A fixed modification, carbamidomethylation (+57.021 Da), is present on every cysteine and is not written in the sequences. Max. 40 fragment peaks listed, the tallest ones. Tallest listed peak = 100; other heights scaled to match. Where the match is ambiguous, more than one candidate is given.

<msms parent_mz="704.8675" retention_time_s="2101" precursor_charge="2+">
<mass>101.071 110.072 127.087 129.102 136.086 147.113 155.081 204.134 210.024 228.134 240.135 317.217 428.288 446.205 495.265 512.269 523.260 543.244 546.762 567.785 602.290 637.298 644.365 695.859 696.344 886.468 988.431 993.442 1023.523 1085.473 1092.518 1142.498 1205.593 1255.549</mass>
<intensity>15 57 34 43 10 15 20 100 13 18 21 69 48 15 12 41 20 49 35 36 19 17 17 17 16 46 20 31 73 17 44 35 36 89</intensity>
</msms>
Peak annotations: [(147.113, "y1 +K"), (204.134, "y2 +G"), (317.217, "y3 +L"), (644.365, "y7"), (886.468, "y9 +NQ"), (1023.523, "y10 +H"), (512.269, "y10^2+"), (523.260, "b5"), (637.298, "b6 +N"), (993.442, "b10"), (1092.518, "b11 +V"), (546.762, "b11^2+"), (1205.593, "b12 +L"), (129.102, "y1-H2O"), (567.785, "y11-NH3^2+"), (240.135, "b3-H2O"), (495.265, "a5"), (695.859, "precursor-H2O^2+"), (696.344, "precursor-NH3^2+"), (228.134, "internal VQ"), (101.071, "immonium Q"), (110.072, "immonium H")]
Putative peptide: ASVQHNQGGNVLGK
Probability: 0.99
Formula: C58H97N21O20 | Precursor mass error: -1.0 ppm | Cleavages seen: 8 of 13 | Residues the ladder does not order: A1-Q4, G8-N10

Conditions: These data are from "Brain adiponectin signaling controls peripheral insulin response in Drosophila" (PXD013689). The sample comes from Drosophila melanogaster. Sample conditions: material: whole larvae lysate; extract: anti-Myc immunoprecipitation. Peptides were generated by digestion with trypsin. Tandem mass spectra were obtained on Q Exactive.